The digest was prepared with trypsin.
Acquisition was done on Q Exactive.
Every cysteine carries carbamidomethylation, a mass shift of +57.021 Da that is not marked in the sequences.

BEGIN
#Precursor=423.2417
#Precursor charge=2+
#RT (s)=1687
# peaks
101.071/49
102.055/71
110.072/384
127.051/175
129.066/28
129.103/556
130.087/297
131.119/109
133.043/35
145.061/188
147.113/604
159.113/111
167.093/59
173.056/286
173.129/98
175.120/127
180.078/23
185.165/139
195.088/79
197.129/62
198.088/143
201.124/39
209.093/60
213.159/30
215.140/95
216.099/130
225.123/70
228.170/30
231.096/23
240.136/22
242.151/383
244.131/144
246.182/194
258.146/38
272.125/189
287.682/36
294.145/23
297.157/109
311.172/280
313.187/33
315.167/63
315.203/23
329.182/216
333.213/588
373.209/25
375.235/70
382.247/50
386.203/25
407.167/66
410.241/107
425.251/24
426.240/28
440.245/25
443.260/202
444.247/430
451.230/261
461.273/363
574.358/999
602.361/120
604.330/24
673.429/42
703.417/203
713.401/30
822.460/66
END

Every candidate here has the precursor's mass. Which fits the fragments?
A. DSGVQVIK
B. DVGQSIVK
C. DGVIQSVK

C (DGVIQSVK).

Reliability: 0.99
Annotation: [(101.071, "Q immonium"), (129.103, "y(1)-H2O"), (130.087, "y(1)-NH3"), (145.061, "a(2)"), (147.113, "y(1)"), (173.056, "b(2)"), (185.165, "int(VI-CO)"), (198.088, "int(QS-H2O)"), (213.159, "int(VI)"), (216.099, "int(QS)"), (228.170, "y(2)-H2O"), (242.151, "int(IQ)"), (244.131, "a(3)"), (246.182, "y(2)"), (272.125, "b(3)"), (287.682, "y(5)++"), (297.157, "int(QSV-H2O)"), (311.172, "int(IQS-H2O)"), (315.167, "int(QSV)"), (315.203, "y(3)-H2O"), (329.182, "int(IQS)"), (333.213, "y(3)"), (443.260, "y(4)-H2O"), (444.247, "y(4)-NH3"), (461.273, "y(4)"), (574.358, "y(5)"), (673.429, "y(6)")]